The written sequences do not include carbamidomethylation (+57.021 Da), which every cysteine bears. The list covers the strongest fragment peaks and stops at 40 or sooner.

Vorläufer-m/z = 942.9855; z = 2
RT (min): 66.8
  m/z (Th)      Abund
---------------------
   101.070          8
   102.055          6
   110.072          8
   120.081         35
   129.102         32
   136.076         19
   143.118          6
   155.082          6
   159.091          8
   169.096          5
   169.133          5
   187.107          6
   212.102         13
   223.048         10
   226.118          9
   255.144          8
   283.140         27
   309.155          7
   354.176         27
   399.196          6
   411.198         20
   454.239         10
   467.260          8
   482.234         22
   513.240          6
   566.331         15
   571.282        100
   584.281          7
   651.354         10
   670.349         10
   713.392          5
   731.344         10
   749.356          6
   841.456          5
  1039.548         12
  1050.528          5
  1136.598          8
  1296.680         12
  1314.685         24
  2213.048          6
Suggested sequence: GAFPAGTFPGAGALVPGGAAGAA, 0.60
Observed mass: 1883.956 Da
Peak identities: a2 at 101.070, Imm-F at 120.081, internal PG at 155.082, internal PA at 169.096, internal PGG at 212.102, internal PAG at 226.118, internal PGAG at 283.140, internal PGAGA at 354.176, internal PGGAAG at 411.198, internal PGAGAL at 467.260, y8 at 571.282, b7-H2O at 584.281, y9 at 670.349, b8-H2O at 731.344, b8 at 749.356, y14 at 1039.548, y15 at 1136.598, b15-H2O at 1296.680, b15 at 1314.685

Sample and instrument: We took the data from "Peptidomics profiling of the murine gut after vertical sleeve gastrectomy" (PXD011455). Sample source (organism): Mus musculus. The sample: extract: 80% acetonitrile supernatant, HLB solid phase extraction, reduced and alkylated peptides. Take into account that no protease digestion was applied to these peptides. Data were collected on Q Exactive.